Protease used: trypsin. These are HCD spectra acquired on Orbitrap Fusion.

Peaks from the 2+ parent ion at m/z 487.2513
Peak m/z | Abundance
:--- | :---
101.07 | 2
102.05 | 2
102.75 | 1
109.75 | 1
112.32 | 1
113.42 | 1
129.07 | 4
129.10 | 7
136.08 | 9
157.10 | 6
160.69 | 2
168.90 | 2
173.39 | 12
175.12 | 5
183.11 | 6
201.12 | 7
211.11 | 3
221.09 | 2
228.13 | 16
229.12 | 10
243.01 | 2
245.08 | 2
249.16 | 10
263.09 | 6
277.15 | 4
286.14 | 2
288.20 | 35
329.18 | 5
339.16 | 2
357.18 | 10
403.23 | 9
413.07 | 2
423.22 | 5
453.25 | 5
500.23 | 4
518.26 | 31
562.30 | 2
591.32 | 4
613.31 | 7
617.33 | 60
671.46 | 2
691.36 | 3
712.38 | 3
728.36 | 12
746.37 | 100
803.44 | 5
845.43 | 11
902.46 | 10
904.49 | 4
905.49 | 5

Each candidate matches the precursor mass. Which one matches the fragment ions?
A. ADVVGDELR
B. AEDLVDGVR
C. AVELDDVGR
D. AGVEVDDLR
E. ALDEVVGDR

Answer D: AGVEVDDLR. Totals of matched b and y ions: 4 for A, 2 for B, 2 for C, 12 for D and 2 for E.

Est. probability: 99%
Peak assignments: 175.12 -> y1; 288.20 -> y2; 403.23 -> y3; 518.26 -> y4; 617.33 -> y5; 746.37 -> y6; 845.43 -> y7; 423.22 -> y7^2; 902.46 -> y8; 129.07 -> b2; 228.13 -> b3; 357.18 -> b4; 728.36 -> y6-H2O; 101.07 -> a2; 329.18 -> a4; 129.10 -> internal-GV-CO; 157.10 -> internal-GV; 201.12 -> internal-VE-CO; 211.11 -> internal-VE-H2O; 229.12 -> internal-VE; 286.14 -> internal-GVE; 102.05 -> imm E